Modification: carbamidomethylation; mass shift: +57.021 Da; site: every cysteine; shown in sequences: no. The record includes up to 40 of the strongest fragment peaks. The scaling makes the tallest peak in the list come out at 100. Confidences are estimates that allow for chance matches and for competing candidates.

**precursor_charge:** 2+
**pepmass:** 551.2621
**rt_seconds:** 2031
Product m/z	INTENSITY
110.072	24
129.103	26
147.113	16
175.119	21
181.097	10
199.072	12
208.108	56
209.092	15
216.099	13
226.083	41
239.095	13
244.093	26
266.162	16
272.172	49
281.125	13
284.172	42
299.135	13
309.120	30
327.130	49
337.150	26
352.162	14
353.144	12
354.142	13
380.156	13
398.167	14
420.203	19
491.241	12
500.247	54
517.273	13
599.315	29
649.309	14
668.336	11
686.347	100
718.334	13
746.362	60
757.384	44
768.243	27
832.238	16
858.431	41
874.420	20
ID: ENTASVSEHK
Reliability: 0.99
Next best: none
Modified residues: none; Molecular formula: C44H72N14O19; Precursor error: -0.2 ppm; Matched intensity: 53%; Bonds covered: 7 of 9; Organism: Homo sapiens; Order not shown by the fragments: E1-N2, S7-E8
Marked peaks: 147.113 [y1], 284.172 [y2], 500.247 [y4], 599.315 [y5], 686.347 [y6], 757.384 [y7], 858.431 [y8], 244.093 [b2], 129.103 [y1-H2O], 266.162 [y2-H2O], 668.336 [y6-H2O], 226.083 [b2-H2O], 327.130 [b3-H2O], 398.167 [b4-H2O], 216.099 [a2], 354.142 [int(SEH)], 110.072 [Imm-H]

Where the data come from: Species: Homo sapiens. Fragmented using HCD.